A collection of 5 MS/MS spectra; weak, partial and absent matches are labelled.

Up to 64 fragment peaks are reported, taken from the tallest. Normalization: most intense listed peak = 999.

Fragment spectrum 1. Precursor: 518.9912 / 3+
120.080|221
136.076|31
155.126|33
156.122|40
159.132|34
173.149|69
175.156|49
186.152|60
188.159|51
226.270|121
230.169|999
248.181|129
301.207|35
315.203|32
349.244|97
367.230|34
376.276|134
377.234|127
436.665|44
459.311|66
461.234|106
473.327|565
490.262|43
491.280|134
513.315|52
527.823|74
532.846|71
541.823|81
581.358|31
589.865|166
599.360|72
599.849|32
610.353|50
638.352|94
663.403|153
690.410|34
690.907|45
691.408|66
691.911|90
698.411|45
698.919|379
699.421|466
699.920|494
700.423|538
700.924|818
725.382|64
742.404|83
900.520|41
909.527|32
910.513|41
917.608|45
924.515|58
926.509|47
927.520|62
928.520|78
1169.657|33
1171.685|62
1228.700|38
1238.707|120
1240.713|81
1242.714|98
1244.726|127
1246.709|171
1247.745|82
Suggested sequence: (+229.16)-FNFSK(+229.16)PK(+229.16)
P(correct): 0.99
Not ruled out: n/a
Matched peaks: 230.169 whole tag, 473.327 y2, 120.080 F immonium, 589.865 y6(2+), 491.280 b2, 376.276 y1, 377.234 b1, 349.244 a1, 638.352 b3, 541.823 b5(2+), 532.846 y5(2+), 459.311 y4(2+), 725.382 b4, 513.315 prec-17(3+), 610.353 a3, 917.608 y4, 581.358 y6-17(2+)

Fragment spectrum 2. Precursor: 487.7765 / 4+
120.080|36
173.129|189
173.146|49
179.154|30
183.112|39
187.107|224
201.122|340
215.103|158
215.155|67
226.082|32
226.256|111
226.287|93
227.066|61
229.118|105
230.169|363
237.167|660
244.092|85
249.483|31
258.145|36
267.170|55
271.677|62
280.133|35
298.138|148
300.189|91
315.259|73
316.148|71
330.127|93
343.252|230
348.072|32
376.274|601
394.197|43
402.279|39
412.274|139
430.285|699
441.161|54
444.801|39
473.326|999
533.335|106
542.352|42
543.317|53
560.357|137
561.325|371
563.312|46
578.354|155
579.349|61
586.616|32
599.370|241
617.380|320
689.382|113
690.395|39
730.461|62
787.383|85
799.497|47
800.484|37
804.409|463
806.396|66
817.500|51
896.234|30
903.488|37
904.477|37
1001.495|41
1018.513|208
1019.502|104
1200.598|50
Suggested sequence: (+229.16)-ISMQDVDLSLGSPK(+229.16)
P(correct): 0.99
Not ruled out: n/a
Matched peaks: 473.326 y2, 430.285 b2, 237.167 y2(2+), 376.274 y1, 804.409 b5, 561.325 b3, 230.169 whole tag, 201.122 internal LS, 617.380 y4, 599.370 y4-18, 343.252 b1, 187.107 internal DV-28, 1018.513 b7, 173.129 internal LS-28, 215.103 internal DV, 298.138 internal DLS-18, 412.274 b2-18, 560.357 y3, 689.382 b4, 533.335 a3, 229.118 internal DL, 330.127 internal DVD, 300.189 y4-18(2+), 244.092 internal QD, 787.383 b5-17, 315.259 a1, 316.148 internal DLS, 271.677 y3-18(2+), 730.461 y5, 543.317 b3-18, 817.500 y6, 1200.598 b9-18, 542.352 y3-18, 183.112 internal LS-18, 258.145 internal SLG

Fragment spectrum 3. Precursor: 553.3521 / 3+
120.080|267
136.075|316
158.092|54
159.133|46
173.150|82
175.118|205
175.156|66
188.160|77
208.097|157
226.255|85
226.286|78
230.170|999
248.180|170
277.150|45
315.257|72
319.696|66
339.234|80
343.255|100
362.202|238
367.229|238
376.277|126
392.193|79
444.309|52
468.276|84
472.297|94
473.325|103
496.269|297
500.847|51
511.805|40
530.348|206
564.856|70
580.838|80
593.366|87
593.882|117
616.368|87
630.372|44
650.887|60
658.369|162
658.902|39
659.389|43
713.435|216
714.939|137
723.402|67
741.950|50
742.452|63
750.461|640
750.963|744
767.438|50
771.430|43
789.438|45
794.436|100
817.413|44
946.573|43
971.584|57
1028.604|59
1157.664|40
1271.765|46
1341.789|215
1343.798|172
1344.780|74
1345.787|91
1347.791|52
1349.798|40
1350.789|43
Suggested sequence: (+229.16)-LEGELK(+229.16)GPK(+229.16)
P(correct): 0.99
Not ruled out: n/a
Matched peaks: 230.170 whole tag, 530.348 y3, 658.369 b4, 376.277 y1, 593.882 y7(2+), 473.325 y2, 343.255 b1, 472.297 b2, 593.366 b7(2+), 315.257 a1, 564.856 b6(2+), 444.309 y4(2+), 500.847 y5(2+), 771.430 b5

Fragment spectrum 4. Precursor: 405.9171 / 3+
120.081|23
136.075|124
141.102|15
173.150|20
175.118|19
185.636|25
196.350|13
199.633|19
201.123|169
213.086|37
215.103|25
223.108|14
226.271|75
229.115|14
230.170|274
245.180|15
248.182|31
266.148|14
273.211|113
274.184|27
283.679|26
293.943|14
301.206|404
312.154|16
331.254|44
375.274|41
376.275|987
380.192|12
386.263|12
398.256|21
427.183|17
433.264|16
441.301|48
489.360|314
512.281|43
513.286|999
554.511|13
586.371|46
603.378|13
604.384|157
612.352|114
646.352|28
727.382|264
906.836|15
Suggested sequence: (+229.16)-APDVDIK(+229.16)
P(correct): 0.99
Not ruled out: n/a
Matched peaks: 513.286 b3, 376.275 y1, 301.206 b1, 489.360 y2, 230.170 whole tag, 727.382 b5, 201.123 internal DI-28, 604.384 y3, 612.352 b4, 273.211 a1, 586.371 y3-18, 213.086 internal PD, 215.103 internal DV, 398.256 b2, 427.183 internal PDVD, 312.154 internal PDV, 245.180 y2(2+), 229.115 internal DI

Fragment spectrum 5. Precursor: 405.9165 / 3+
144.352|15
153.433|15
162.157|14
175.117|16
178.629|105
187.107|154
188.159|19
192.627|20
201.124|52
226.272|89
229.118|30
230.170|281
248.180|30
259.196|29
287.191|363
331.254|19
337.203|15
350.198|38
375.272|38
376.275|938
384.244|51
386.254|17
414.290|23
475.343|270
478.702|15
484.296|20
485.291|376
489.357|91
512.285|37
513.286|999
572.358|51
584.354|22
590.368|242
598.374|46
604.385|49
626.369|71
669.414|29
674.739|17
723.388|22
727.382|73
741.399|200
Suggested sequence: (+229.16)-GPEIDVK(+229.16)
P(correct): 0.50
Not ruled out: (+229.16)-GPELDVK(+229.16) (0.50)
The sequence fits with Ile and with Leu.
Matched peaks (first sequence): 513.286 b3, 376.275 y1, 485.291 a3, 287.191 b1, 230.170 whole tag, 475.343 y2, 590.368 y3, 741.399 b5, 626.369 b4, 201.124 internal ID-28, 572.358 y3-18, 384.244 b2, 598.374 a4, 229.118 internal ID, 259.196 a1, 723.388 b5-18

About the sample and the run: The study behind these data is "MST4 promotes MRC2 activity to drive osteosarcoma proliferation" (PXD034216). The sample is from Homo sapiens. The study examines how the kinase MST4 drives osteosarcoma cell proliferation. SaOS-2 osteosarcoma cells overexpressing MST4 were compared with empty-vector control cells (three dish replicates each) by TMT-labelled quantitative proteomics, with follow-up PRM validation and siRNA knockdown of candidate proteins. The proteins had been digested by trypsin. Fragmentation was carried out by HCD, with Orbitrap Fusion as the instrument.